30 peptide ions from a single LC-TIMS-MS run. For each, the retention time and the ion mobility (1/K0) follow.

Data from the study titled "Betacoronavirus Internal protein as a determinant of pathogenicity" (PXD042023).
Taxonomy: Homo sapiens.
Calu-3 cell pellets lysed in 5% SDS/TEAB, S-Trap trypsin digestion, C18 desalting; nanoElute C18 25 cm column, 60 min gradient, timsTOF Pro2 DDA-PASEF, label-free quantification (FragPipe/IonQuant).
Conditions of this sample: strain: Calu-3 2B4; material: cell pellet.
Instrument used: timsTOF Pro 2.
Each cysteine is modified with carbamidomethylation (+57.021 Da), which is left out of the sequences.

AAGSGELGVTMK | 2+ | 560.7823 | 22.3 min | 0.880
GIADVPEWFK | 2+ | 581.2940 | 44.1 min | 0.879
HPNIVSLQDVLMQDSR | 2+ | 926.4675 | 41.9 min | 1.127
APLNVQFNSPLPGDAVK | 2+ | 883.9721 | 41.7 min | 1.119
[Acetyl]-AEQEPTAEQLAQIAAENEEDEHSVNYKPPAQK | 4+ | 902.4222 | 40.3 min | 1.071
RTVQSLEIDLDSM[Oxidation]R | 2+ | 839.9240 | 30.7 min | 1.095
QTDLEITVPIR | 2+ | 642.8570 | 39.8 min | 0.922
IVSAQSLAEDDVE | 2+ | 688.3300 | 36.5 min | 0.958
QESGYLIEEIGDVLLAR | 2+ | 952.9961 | 55.5 min | 1.153
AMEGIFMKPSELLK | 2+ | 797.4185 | 42.4 min | 1.104
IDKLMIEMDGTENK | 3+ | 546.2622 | 31.1 min | 0.802
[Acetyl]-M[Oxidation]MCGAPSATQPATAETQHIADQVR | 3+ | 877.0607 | 36.2 min | 1.068
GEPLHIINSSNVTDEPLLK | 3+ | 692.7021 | 39.5 min | 0.896
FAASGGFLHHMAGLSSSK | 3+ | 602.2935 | 30.5 min | 0.866
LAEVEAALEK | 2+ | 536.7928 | 27.6 min | 0.859
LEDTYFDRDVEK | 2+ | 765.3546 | 26.1 min | 0.995
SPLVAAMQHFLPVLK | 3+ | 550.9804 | 50.4 min | 0.880
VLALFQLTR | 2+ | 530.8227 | 44.7 min | 0.869
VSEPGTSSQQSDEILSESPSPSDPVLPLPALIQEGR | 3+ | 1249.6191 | 51.9 min | 1.129
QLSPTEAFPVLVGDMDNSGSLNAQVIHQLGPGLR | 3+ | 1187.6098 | 55.2 min | 1.119
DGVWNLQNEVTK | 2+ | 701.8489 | 37.8 min | 0.971
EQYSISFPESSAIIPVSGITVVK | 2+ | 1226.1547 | 51.3 min | 1.303
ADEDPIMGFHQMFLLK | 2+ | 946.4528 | 48.4 min | 1.141
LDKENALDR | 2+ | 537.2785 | 10.6 min | 0.858
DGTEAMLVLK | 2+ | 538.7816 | 36.8 min | 0.849
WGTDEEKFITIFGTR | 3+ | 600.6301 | 44.9 min | 0.849
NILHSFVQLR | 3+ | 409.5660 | 35.9 min | 0.741
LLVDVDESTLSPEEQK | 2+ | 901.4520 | 39.0 min | 1.104
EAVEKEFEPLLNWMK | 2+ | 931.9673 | 48.4 min | 1.132
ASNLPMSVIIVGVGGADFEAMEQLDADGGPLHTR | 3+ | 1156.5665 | 55.5 min | 1.090